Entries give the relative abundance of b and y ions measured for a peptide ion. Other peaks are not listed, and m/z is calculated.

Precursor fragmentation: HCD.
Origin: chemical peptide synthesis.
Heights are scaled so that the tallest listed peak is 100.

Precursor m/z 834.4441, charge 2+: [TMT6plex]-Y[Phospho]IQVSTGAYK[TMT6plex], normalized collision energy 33
• {376.276, 74} = y1
• {473.200, 79} = b1
• {539.339, 38} = y2
• {586.284, 43} = b2
• {610.376, 15} = y3
• {667.398, 41} = y4
• {714.343, 67} = b3
• {768.445, 33} = y5
• {813.411, 66} = b4
• {855.477, 100} = y6
• {900.443, 12} = b5
• {954.546, 38} = y7
• {1001.491, 4} = b6
• {1058.512, 4} = b7
• {1082.604, 30} = y8
• {1129.549, 14} = b8
• {1195.688, 27} = y9
• {1292.613, 13} = b9

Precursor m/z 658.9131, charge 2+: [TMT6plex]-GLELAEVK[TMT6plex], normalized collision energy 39
• {287.192, 42} = b1
• {376.276, 76} = y1
• {400.276, 35} = b2
• {475.344, 54} = y2
• {529.318, 100} = b3
• {604.387, 34} = y3
• {642.402, 48} = b4
• {675.424, 45} = y4
• {713.440, 45} = b5
• {788.508, 30} = y5
• {842.482, 76} = b6
• {917.551, 15} = y6
• {941.551, 23} = b7
• {1030.635, 5} = y7

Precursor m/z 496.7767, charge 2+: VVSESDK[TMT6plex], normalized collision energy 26
• {199.144, 50} = b2
• {286.176, 9} = b3
• {376.276, 12} = y1
• {397.708, 13} = y5 2+
• {415.219, 3} = b4
• {447.243, 6} = y6 2+
• {491.303, 18} = y2
• {578.335, 57} = y3
• {707.377, 14} = y4
• {794.409, 100} = y5
• {893.478, 2} = y6

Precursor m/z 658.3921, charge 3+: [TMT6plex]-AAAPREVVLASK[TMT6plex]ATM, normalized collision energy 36
• {150.058, 15} = y1
• {251.106, 20} = y2
• {301.207, 43} = b1
• {348.721, 73} = b5 2+
• {372.244, 38} = b2
• {413.243, 48} = b6 2+
• {443.282, 100} = b3
• {462.777, 32} = b7 2+
• {475.781, 5} = y7 2+
• {512.311, 43} = b8 2+
• {540.334, 8} = b4
• {568.853, 43} = b9 2+
• {604.372, 32} = b10 2+
• {647.888, 15} = b11 2+
• {679.401, 45} = y4
• {765.947, 12} = y12 2+
• {766.433, 75} = y5
• {801.466, 18} = y13 2+
• {825.478, 15} = b6
• {826.517, 8} = b12 2+
• {836.984, 35} = y14 2+
• {837.470, 98} = y6
• {862.035, 8} = b13 2+
• {924.546, 8} = b7
• {950.554, 52} = y7
• {1023.615, 10} = b8
• {1049.623, 25} = y8
• {1136.699, 10} = b9
• {1148.691, 8} = y9
• {1207.736, 8} = b10
• {1277.734, 10} = y10

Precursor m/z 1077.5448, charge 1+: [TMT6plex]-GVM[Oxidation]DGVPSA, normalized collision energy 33
• {274.140, 18} = y3
• {287.192, 11} = b1
• {386.260, 34} = b2
• {533.295, 11} = b3
• {648.322, 48} = b4
• {705.344, 52} = b5
• {804.412, 100} = b6
• {901.465, 2} = b7
• {988.497, 11} = b8

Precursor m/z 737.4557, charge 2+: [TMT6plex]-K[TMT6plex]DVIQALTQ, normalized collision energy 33
• {147.076, 10} = y1
• {248.124, 19} = y2
• {361.208, 2} = y3
• {432.245, 1} = y4
• {457.807, 8} = b4 2+
• {521.837, 45} = b5 2+
• {557.355, 100} = b6 2+
• {560.304, 1} = y5
• {587.428, 2} = b1
• {613.897, 79} = b7 2+
• {664.421, 44} = b8 2+
• {702.455, 5} = b2
• {801.523, 4} = b3
• {914.608, 7} = b4
• {1042.666, 8} = b5
• {1113.703, 10} = b6
• {1226.787, 10} = b7
• {1327.835, 2} = b8

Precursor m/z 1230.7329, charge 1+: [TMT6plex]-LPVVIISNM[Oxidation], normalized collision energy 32
• {166.053, 1} = y1
• {280.096, 2} = y2
• {343.254, 59} = b1
• {367.128, 4} = y3
• {440.307, 6} = b2
• {480.212, 3} = y4
• {539.375, 36} = b3
• {593.296, 2} = y5
• {638.444, 90} = b4
• {751.528, 100} = b5
• {864.612, 57} = b6
• {888.486, 5} = y8
• {951.644, 20} = b7
• {1065.687, 8} = b8

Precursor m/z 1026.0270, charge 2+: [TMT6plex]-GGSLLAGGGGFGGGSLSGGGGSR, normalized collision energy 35
• {175.119, 22} = y1
• {287.192, 15} = b1
• {319.172, 3} = y3
• {344.213, 15} = b2
• {376.194, 5} = y4
• {431.245, 69} = b3
• {433.215, 9} = y5
• {490.237, 13} = y6
• {544.329, 100} = b4
• {577.269, 15} = y7
• {657.413, 93} = b5
• {690.353, 11} = y8
• {728.450, 56} = b6
• {777.385, 6} = y9
• {785.472, 19} = b7
• {834.406, 12} = y10
• {842.493, 14} = b8
• {891.428, 11} = y11
• {899.515, 12} = b9
• {948.449, 20} = y12
• {956.536, 22} = b10
• {1095.518, 7} = y13
• {1103.605, 17} = b11
• {1152.539, 12} = y14
• {1160.626, 8} = b12
• {1209.561, 14} = y15
• {1217.648, 10} = b13
• {1266.582, 26} = y16
• {1274.669, 9} = b14
• {1323.604, 76} = y17
• {1361.701, 11} = b15
• {1394.641, 73} = y18
• {1474.785, 8} = b16
• {1507.725, 35} = y19
• {1561.817, 4} = b17
• {1620.809, 10} = y20
• {1707.841, 7} = y21
• {1764.862, 5} = y22
• {1876.935, 8} = b22